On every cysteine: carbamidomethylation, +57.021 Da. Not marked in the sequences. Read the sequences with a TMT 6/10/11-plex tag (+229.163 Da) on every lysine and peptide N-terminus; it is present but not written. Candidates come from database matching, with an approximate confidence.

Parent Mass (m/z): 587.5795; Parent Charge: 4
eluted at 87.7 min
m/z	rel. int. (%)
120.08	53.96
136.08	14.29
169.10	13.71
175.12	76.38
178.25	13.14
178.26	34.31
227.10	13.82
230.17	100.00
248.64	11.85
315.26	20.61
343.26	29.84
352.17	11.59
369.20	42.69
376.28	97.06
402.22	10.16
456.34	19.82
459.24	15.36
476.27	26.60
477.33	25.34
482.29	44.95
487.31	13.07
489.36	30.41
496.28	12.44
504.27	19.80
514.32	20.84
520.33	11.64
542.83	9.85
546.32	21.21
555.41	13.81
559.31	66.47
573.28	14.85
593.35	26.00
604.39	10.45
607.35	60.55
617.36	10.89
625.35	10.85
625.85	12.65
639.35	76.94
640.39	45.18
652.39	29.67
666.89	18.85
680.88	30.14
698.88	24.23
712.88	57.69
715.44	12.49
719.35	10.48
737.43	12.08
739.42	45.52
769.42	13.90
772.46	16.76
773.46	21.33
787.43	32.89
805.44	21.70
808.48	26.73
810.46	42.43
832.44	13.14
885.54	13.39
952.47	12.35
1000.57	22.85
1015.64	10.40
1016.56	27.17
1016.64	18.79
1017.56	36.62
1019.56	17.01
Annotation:
175.12: y1 +R
369.20: y3 +GH
482.29: y4 +I
652.39: y6 +GI
739.42: y7 +S
810.46: y8 +A
343.26: b1 +I
546.32: b5++
639.35: b7++ +GE
712.88: b8++ +F
769.42: b9++ +L
352.17: y3-NH3
315.26: a1
120.08: imm(F)
230.17: cleaved tag
Call: IM[Oxidation]KEDGEFLASGIIGHR
Probability: 99%
Close rivals: none in contention
Calculated monoisotopic mass: 2346.2771 Da | Mass error: +5.0 ppm | Explained intensity: 38% | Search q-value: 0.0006 | Protein: Ribosomal protein L11 methyltransferase (prmA, B8FUN2) | Protein positions: 260-276 | Observed mass: 2346.289 Da

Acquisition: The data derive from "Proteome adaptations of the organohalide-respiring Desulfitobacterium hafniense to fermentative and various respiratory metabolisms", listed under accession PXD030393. The sample was obtained from Desulfitobacterium hafniense DCB-2. Recorded for this sample: strain: DCB-2; material: cells; extract: OFF-Gel peptide fraction; fraction: 06. Cleaved with trypsin. Data were collected with HCD fragmentation on Orbitrap Fusion Lumos.